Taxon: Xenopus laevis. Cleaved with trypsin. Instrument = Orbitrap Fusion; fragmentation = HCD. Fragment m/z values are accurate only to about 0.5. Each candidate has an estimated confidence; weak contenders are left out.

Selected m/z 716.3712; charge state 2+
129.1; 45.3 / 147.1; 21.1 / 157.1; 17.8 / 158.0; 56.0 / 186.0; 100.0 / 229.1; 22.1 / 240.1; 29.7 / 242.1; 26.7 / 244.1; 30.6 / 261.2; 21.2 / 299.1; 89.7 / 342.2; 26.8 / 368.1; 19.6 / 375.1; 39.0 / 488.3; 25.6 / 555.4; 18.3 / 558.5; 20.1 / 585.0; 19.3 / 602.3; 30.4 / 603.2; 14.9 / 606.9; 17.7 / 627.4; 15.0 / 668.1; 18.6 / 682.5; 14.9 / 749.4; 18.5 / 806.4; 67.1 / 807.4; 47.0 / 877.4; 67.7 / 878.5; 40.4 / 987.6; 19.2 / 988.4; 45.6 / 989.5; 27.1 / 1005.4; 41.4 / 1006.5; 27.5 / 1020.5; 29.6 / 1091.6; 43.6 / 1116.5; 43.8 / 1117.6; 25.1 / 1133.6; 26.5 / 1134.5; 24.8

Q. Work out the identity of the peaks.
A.
147.1,y1 +K
261.2,y2 +N
375.1,y3 +N
488.3,y4 +L
602.3,y5 +N
749.4,y6 +F
806.4,y7 +G
877.4,y8 +A
1005.4,y9 +Q
1133.6,y10 +Q
186.0,b2 +NA
299.1,b3 +L
555.4,b5 +QQ
129.1,y1-H2O
244.1,y2-NH3
988.4,y9-NH3
1116.5,y10-NH3
158.0,a2
603.2,y5 iso1
878.5,y8 iso1
989.5,y9-NH3 iso1
1006.5,y9 iso1
1117.6,y10-NH3 iso1

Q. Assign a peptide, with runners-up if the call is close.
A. NALQQAGFNLNNK
Conf.: almost certain

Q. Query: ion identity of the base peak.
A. The signal at m/z 186.0 corresponds to b2, namely the first 2 residues (NA), charge 1+.

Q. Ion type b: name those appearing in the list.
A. b2, b3 and b5.

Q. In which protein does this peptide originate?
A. Calpain 8 gene 3 L homeolog (capn8.3.L, Q8AVE8), residues 630 to 642; it is shared, with other genes numbering 1.

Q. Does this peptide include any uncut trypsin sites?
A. Zero missed sites.